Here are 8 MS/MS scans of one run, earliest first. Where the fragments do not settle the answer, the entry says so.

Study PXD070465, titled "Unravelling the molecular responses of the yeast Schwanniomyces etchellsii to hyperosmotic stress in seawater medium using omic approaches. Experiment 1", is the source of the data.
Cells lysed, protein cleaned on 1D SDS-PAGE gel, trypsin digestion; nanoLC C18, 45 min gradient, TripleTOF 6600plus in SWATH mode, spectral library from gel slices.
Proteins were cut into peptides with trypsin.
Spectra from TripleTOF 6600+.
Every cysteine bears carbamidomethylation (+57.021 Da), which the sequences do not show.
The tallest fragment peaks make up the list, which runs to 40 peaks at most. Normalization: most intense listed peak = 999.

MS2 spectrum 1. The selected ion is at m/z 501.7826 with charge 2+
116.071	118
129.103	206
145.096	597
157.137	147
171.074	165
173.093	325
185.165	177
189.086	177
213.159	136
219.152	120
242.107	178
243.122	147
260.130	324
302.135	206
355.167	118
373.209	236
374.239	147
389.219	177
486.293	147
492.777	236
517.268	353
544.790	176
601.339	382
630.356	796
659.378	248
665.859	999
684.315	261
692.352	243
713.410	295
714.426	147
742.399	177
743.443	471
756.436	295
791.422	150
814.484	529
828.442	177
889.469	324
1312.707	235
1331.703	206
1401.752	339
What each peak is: [(630.356, "y5"), (814.484, "y7"), (743.443, "y6"), (517.268, "y4"), (373.209, "b4"), (492.777, "parent-H2O++"), (189.086, "b2"), (828.442, "b8"), (171.074, "b2-H2O"), (486.293, "b5")]
Sequences that fit:
- STAILNEVR (99%)
Chemical formula: C42H75N13O15

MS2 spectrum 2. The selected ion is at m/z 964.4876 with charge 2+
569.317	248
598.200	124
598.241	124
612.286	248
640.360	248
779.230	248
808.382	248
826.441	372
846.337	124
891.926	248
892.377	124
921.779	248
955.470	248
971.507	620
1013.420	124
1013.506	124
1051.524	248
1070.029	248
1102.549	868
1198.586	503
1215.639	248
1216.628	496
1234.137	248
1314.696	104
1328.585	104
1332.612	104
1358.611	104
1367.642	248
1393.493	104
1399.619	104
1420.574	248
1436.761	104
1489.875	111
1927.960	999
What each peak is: [(1102.549, "y9"), (971.507, "y8"), (1198.586, "y10-NH3"), (826.441, "b8"), (955.470, "parent-H2O++"), (1215.639, "y10"), (1314.696, "y11"), (1358.611, "b13-NH3")]
Sequences that fit:
- AGQEIDVLMPGYTHLQR (90%)
Chemical formula: C84H134N24O26S

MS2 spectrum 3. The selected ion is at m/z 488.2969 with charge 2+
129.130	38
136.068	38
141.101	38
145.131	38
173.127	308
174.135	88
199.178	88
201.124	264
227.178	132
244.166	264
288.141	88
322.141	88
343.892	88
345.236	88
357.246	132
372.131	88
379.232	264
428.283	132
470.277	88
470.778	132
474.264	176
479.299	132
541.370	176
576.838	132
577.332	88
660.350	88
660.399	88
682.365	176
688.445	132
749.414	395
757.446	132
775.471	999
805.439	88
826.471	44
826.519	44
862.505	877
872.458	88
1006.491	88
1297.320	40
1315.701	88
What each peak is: [(775.471, "y7"), (862.505, "y8"), (173.127, "a2"), (379.232, "y7-H2O++"), (201.124, "b2"), (244.166, "y2"), (541.370, "y5"), (357.246, "y3"), (428.283, "y4"), (479.299, "parent-H2O++"), (688.445, "y6"), (322.141, "internal SSF")]
Sequences that fit:
- LSSFLALPK (99%)
Chemical formula: C47H78N10O12

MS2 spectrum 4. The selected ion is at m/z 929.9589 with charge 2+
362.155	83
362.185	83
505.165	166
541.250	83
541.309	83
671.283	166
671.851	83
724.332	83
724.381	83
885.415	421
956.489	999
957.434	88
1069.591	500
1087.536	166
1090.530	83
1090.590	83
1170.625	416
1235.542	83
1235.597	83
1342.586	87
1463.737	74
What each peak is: [(956.489, "y8"), (1069.591, "y9"), (885.415, "b9-H2O"), (1170.625, "y10"), (505.165, "b5"), (671.283, "b7-H2O")]
Sequences that fit:
- AGESCLATLPGEIFTHR (90%)
Chemical formula: C80H127N23O26S

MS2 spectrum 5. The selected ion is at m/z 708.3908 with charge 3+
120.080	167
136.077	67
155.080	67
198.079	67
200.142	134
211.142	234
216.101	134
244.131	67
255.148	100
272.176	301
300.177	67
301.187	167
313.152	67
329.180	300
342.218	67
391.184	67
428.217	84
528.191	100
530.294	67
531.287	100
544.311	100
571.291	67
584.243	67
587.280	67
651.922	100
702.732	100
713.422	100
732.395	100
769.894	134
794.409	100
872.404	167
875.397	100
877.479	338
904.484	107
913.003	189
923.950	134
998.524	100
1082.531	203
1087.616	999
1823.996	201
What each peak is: [(272.176, "a2"), (1823.996, "y18"), (904.484, "y9"), (732.395, "y7"), (530.294, "y5")]
Sequences that fit:
- WLSLLPHGTTLTATTQVAGR (60%)
- none of these (40%)

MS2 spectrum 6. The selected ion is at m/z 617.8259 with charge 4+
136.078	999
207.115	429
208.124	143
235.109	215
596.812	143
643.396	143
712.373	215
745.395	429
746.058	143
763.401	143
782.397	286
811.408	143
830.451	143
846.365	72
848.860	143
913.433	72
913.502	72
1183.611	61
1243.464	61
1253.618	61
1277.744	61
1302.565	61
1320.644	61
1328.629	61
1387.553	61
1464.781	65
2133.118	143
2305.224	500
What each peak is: [(136.078, "imm. Y"), (2305.224, "y19"), (207.115, "a2"), (745.395, "b13++"), (782.397, "y12++"), (235.109, "b2"), (596.812, "y9++"), (2133.118, "y17")]
Sequences that fit:
- YATLQSIKEELVNNYEELRR (90%)
Chemical formula: C108H174N30O36

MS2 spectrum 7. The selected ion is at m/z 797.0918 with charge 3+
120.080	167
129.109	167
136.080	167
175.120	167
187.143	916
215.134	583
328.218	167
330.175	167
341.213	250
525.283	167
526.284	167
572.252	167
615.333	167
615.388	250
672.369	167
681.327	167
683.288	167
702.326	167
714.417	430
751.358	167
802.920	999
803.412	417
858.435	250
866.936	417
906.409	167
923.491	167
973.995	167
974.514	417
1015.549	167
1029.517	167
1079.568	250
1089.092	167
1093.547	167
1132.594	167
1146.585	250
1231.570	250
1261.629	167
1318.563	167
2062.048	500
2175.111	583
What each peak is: [(802.920, "y14++"), (187.143, "a2"), (215.134, "b2"), (2175.111, "y19"), (2062.048, "y18"), (866.936, "y15++"), (858.435, "y15-NH3++"), (1079.568, "y19-NH3++"), (1146.585, "y10"), (120.080, "imm. F"), (328.218, "b3"), (526.284, "b5-H2O"), (923.491, "y16++"), (973.995, "y17++"), (1261.629, "y11")]
Sequences that fit:
- TLIDTLQPFVDSLREDGDVKK (90%)
Chemical formula: C105H173N27O36

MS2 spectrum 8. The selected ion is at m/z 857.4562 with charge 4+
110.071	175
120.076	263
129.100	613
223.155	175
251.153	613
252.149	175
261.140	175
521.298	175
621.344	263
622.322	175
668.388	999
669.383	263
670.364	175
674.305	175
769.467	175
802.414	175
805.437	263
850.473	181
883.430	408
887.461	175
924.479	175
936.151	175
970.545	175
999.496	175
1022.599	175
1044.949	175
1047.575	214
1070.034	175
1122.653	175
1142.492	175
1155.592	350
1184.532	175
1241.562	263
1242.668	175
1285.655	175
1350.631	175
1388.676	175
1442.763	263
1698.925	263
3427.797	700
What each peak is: [(668.388, "y5"), (251.153, "b2"), (883.430, "b7"), (621.344, "b5"), (805.437, "y6"), (1241.562, "b10"), (1698.925, "y14"), (1047.575, "y8"), (110.071, "imm. H"), (223.155, "a2"), (936.151, "y23+++"), (970.545, "y16++"), (1070.034, "b18++"), (1184.532, "b9")]
Sequences that fit:
- HLQELFDWDGFVIKPVVDQIELHPWLPR (90%)
Chemical formula: C164H240N40O41